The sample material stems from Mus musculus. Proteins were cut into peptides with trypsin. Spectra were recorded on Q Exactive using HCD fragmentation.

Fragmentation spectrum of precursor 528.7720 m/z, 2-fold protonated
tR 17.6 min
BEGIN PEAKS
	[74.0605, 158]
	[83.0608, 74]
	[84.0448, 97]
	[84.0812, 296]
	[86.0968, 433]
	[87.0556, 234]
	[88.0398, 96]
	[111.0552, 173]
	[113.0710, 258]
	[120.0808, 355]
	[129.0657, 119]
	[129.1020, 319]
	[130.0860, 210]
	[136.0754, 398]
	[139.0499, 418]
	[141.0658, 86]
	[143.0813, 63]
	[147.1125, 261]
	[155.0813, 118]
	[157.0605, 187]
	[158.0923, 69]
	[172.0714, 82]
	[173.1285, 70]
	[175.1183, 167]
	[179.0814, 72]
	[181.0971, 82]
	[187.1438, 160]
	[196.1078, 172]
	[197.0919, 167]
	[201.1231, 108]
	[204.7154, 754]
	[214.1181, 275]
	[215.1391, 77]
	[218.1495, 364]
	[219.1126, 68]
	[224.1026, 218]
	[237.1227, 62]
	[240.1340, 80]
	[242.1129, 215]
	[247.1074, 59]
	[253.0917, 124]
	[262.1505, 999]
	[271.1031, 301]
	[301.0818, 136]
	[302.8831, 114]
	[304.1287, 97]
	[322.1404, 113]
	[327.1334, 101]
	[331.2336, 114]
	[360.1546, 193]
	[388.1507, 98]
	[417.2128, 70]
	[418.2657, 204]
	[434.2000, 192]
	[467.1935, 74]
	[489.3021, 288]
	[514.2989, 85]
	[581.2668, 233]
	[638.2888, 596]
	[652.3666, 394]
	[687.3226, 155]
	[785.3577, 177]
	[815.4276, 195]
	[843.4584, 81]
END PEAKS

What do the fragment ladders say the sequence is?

The neutral mass calculated from the precursor m/z 528.7720 and charge 2+ is 1055.529 Da.

In the y series, reading runs from the C-terminus and begins at water plus a proton (19.018):
y1 147.1125: +128.0947 = K
y2 218.1495: +71.0370 = A
y3 331.2336: +113.0841 = L/I
y4 418.2657: +87.0321 = S
y5 489.3021: +71.0364 = A
y6 652.3666: +163.0645 = Y
y7 815.4276: +163.0610 = Y
Subtracting the last y ion from MH+: 241.11 = unidentified residues

b series | from N-terminus | start H+ (1.007):
b1 141.0658: +140.0585 = N with the terminal +26.02
b2 242.1129: +101.0471 = T

The peptide matched here is [Delta:H(2)C(2)]-NTYYASIAK; its mass is calculated as 1055.529 Da. Telling L from I takes more than these masses.

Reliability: strong
Annotated peaks: imm. T = 74.0605, imm. K-NH3 = 84.0812, imm. L/I = 86.0968, imm. N = 87.0556, a1+ = 113.0710, y1-H2O+ = 129.1020, y1-NH3+ = 130.0860, imm. Y = 136.0754, b1+ = 141.0658, y1+ = 147.1125, y2-NH3+ = 201.1231, a2+ = 214.1181, y2+ = 218.1495, b2-H2O+ = 224.1026, b2+ = 242.1129, internal YAS-H2O = 304.1287, internal YAS = 322.1404, y3+ = 331.2336, b3-NH3+ = 388.1507, y4+ = 418.2657, y5+ = 489.3021, y6+ = 652.3666, y7+ = 815.4276